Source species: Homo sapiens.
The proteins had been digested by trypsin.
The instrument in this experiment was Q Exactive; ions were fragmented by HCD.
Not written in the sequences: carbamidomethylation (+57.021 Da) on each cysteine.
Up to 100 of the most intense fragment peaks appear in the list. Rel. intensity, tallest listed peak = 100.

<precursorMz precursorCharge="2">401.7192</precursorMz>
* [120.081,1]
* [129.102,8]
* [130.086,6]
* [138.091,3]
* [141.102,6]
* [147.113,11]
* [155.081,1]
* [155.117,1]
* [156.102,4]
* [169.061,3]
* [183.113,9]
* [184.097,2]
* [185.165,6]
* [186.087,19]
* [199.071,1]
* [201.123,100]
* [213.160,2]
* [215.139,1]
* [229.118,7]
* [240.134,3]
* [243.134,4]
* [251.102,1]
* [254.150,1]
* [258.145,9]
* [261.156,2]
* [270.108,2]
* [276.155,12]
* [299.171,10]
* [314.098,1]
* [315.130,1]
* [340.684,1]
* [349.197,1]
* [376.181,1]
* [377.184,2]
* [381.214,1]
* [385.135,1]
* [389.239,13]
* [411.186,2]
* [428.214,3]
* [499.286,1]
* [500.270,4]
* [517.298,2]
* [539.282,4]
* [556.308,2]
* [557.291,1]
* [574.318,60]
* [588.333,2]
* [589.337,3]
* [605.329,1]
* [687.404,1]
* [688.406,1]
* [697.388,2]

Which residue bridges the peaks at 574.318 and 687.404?
Between the peaks lies a gap of 113.086, matching leucine or isoleucine (L/I), for which the residue mass is 113.084.

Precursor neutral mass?
With 1.00728 as the proton mass, (m/z − 1.00728) × 2 = 801.424 Da.

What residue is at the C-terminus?
It is lysine (K).

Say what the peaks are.
y1 147.113
y2 276.155
y3 389.239
y4 517.298
y5 574.318
y6 687.404
b2 229.118
y1-H2O 129.102
y1-NH3 130.086
y4-H2O 499.286
y4-NH3 500.270
y5-H2O 556.308
y5-NH3 557.291
a2 201.123
a3 258.145
int. GQ 186.087
int. LE-CO 215.139
int. LE 243.134
int. LGQ 299.171
int. GQLE 428.214

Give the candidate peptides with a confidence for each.
DLGQLEK (firm, 99%)

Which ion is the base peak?
At m/z 201.123: a2, corresponding to the first 2 residues (DL), charge 1+, minus CO.